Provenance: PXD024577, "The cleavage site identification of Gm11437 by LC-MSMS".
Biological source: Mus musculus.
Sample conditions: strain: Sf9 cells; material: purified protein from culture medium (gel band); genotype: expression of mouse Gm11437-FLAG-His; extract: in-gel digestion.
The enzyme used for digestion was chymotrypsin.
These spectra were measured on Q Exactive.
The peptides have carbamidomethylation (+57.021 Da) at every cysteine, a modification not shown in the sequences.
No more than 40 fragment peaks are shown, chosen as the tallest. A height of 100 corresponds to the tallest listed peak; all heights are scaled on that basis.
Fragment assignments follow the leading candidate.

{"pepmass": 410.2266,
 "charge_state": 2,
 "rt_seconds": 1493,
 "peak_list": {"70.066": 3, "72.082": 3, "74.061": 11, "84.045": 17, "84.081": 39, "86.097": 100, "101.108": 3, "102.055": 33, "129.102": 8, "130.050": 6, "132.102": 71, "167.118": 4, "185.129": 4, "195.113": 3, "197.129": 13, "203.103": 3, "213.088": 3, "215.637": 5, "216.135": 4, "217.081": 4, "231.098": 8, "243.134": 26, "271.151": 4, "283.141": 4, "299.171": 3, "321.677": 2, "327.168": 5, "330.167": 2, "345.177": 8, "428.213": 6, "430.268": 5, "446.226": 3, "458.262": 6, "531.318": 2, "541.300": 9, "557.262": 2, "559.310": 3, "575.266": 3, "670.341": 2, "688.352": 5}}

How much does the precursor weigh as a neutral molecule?
818.439 Da, where the mass equals 2 times (m/z − 1.00728).

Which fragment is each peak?
* 132.10 = y1 +L
* 216.14 = b2 +KS
* 345.18 = b3 +E
* 458.26 = b4 +I
* 559.31 = b5 +T
* 688.35 = b6 +E
* 243.13 = y2-18
* 327.17 = b3-18
* 541.30 = b5-18
* 271.15 = b5-18^2+
* 670.34 = b6-18
* 101.11 = a1
* 430.27 = a4
* 531.32 = a5
* 203.10 = internal TE-28
* 213.09 = internal TE-18
* 217.08 = internal SE
* 231.10 = internal TE
* 330.17 = internal SEI
* 74.06 = immonium T
* 84.05 = immonium E-18
* 84.08 = immonium K-17
* 86.10 = immonium L/I
* 102.06 = immonium E

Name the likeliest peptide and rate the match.
KSEITEL, 98%

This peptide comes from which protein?
Keratin, type I cytoskeletal 10 (Krt10, P02535), residues 360 to 366; the same sequence is also encoded elsewhere (other genes: 2).